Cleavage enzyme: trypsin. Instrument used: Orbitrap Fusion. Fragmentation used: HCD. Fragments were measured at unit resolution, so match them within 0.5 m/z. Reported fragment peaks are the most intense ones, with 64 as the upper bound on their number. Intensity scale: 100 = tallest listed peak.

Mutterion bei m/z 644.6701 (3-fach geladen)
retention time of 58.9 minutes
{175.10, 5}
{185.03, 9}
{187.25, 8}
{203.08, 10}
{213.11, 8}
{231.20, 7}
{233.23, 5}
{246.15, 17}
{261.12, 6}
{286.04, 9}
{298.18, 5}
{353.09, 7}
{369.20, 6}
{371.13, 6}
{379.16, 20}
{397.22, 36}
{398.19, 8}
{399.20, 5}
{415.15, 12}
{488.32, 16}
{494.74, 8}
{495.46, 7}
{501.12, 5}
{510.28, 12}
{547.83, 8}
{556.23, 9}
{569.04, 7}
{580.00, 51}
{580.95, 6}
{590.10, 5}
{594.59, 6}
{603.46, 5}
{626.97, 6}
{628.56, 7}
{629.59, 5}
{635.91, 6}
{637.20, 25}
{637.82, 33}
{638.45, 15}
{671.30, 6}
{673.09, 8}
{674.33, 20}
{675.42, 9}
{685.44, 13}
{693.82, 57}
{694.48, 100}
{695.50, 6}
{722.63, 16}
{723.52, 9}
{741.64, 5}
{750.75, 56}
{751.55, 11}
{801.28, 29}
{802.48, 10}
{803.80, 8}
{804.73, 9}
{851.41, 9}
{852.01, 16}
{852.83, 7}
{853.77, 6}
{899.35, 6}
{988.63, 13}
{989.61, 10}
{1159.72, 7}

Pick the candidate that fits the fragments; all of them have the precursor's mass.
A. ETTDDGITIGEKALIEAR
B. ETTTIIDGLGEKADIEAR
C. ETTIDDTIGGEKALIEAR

Selected: B, ETTTIIDGLGEKADIEAR.

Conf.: confident, 99%
Fragment annotation: 175.10 = y1, 246.15 = y2, 488.32 = y4, 603.46 = y5, 674.33 = y6, 802.48 = y7, 988.63 = y9, 494.74 = y9(2+), 580.00 = y11(2+), 637.20 = y12(2+), 693.82 = y13(2+), 750.75 = y14(2+), 801.28 = y15(2+), 851.41 = y16(2+), 231.20 = b2, 213.11 = b2-18, 415.15 = b4-18, 203.08 = a2, 675.42 = y6 13C, 989.61 = y9 13C